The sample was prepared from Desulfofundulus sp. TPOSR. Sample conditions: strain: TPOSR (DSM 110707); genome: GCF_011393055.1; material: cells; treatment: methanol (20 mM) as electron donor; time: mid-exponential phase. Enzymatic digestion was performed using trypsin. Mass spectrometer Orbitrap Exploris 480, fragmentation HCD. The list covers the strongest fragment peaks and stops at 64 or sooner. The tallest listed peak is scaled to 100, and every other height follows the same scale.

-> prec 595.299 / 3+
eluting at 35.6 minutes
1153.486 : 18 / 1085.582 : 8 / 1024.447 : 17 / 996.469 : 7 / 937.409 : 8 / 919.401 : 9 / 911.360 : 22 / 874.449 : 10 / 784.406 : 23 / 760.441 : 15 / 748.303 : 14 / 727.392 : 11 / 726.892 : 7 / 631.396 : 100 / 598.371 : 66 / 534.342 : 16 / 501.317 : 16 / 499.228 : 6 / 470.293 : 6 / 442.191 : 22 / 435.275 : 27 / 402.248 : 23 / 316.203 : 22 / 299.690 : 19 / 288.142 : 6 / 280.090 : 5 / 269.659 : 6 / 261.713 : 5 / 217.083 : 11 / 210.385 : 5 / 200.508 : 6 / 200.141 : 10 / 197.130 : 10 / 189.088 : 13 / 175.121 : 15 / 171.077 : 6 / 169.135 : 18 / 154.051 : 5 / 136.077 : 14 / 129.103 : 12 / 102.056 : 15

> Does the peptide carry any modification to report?
No modifications to list.

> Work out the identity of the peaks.
175.121 y1 +R | 435.275 y3 +FI | 534.342 y4 +V | 631.396 y5 +P | 316.203 y5++ | 760.441 y6 +E | 726.892 y11++ | 784.406 y12++ +D | 217.083 b2 +SE | 748.303 b6 | 911.360 b7 +Y | 1024.447 b8 +L | 1153.486 b9 +E | 189.088 a2 | 169.135 internal-PV-CO | 197.130 internal-PV | 102.056 E immonium | 136.077 Y immonium | 727.392 y11++ isotope

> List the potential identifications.
SEDMREYLEPVFIR (99%)

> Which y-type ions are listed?
y1, y3, y4, y5, y6, y11 and y12.

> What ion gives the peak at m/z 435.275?
m/z 435.275, ion y3, the last 3 residues (FIR), charge 1+.

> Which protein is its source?
Thymidylate synthase (SAMN02745219_02458, A0A1M6IZ61, Desulfofundulus thermosubterraneus), residues 2 to 15.